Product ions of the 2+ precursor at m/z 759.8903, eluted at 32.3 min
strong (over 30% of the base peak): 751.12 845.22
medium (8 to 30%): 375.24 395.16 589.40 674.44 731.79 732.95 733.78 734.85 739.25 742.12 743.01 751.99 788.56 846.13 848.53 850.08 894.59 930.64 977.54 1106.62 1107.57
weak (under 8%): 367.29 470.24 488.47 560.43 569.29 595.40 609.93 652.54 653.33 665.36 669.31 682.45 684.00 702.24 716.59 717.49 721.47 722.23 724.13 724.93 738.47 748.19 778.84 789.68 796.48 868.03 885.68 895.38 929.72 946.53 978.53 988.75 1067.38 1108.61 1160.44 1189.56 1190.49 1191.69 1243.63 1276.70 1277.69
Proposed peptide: ELGLEEMQTIVEK [99%]
Modified residues: none; Molecular formula: C65H111N15O24S; Monoisotopic mass: 1517.7647 Da; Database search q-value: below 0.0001; Order not fixed by the main ion series: E1-L2, G3-L4, E12-K13
Matched peaks: y3 = 375.24, y4 = 488.47, y5 = 589.40, y6 = 717.49, y7 = 848.53, y8 = 977.54, y9 = 1106.62, y11 = 1276.70, b11 = 1243.63, b4-H2O = 395.16, b6-H2O = 653.33, precursor-H2O^2 = 751.12, y8 iso1 = 978.53, y9 iso1 = 1107.57, y11 iso1 = 1277.69

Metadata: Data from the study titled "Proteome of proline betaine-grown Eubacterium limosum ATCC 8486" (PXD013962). The sample analysed here came from Eubacterium limosum. Sample details: strain: ATCC 8486; material: cells; medium: defined medium with 50 mM proline betaine; treatment: growth substrate proline betaine. Enzyme used for proteolysis: trypsin. Acquisition instrument: Orbitrap Fusion. Fragments were measured at unit resolution, so match them within 0.5 m/z.